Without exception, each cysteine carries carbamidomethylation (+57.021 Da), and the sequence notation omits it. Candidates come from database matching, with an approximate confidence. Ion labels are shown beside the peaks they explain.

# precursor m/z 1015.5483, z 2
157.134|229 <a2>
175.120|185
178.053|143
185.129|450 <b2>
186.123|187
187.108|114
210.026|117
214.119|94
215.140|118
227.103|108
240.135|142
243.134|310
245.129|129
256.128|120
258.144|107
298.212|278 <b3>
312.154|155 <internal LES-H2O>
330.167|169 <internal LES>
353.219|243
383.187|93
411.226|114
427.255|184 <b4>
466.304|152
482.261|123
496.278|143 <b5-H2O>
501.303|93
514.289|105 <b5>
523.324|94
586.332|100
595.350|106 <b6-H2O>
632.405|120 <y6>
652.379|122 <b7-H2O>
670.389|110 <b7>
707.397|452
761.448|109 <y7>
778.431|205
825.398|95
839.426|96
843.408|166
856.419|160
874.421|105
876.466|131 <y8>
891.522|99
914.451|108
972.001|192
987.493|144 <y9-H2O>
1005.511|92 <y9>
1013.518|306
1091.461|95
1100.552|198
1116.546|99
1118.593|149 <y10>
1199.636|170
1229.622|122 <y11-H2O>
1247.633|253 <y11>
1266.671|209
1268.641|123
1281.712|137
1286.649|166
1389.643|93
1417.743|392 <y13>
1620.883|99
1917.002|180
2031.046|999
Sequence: AILESVGIEIEDEKVSSVL, 0.99
Mods: none; Chemical formula: C89H152N20O33; Intensity explained: 32%; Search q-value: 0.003; Protein match: Large ribosomal subunit protein P2A (RPP2A, P05319)

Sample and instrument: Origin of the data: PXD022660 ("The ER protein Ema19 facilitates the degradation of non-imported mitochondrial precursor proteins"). The study covers Chlamydomonas reinhardtii and Saccharomyces cerevisiae. The proteins were cleaved with trypsin. MS used: Q Exactive HF. Where isotope peaks gave a fragment's charge, it was converted to its singly charged m/z.